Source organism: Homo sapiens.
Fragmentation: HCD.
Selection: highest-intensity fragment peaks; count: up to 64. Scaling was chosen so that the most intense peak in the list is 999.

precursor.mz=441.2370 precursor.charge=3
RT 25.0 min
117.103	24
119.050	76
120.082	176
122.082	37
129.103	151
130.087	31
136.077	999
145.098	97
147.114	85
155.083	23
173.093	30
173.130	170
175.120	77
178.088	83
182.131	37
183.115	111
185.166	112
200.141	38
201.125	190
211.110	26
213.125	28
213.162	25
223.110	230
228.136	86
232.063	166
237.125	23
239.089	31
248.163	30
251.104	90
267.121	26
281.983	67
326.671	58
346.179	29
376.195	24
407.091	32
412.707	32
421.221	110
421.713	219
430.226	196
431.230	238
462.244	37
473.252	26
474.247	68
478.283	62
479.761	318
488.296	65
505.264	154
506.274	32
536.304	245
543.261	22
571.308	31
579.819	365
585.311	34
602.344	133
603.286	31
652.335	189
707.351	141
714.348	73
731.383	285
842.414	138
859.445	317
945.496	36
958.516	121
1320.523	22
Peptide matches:
1. YSLVQENGQRK (confidence 99%)
Mods: none
Formula: C56H92N18O19
Error: +8.0 ppm
Protein match: APOBEC1 complementation factor (A1CF, Q9NQ94)
Position in protein: 29-39
Protein's organism: Homo sapiens
Peak labels: 129.103: y(1)-H2O, 130.087: y(1)-NH3, 136.077: Y immonium, 147.114: y(1), 173.130: internal SL-CO, 183.115: internal SL-H2O, 185.166: internal LV-CO, 200.141: internal VQ-CO, 201.125: internal SL, 213.162: internal LV, 223.110: a(2), 228.136: internal VQ, 251.104: b(2), 346.179: b(3)-H2O, 421.221: y(7)-H2O(2+), 421.713: y(7)-NH3(2+), 430.226: y(7)(2+), 479.761: y(8)(2+), 488.296: y(4), 536.304: y(9)(2+), 571.308: y(10)-NH3(2+), 579.819: y(10)(2+), 585.311: y(5)-NH3, 602.344: y(5), 731.383: y(6), 842.414: y(7)-NH3, 859.445: y(7), 958.516: y(8)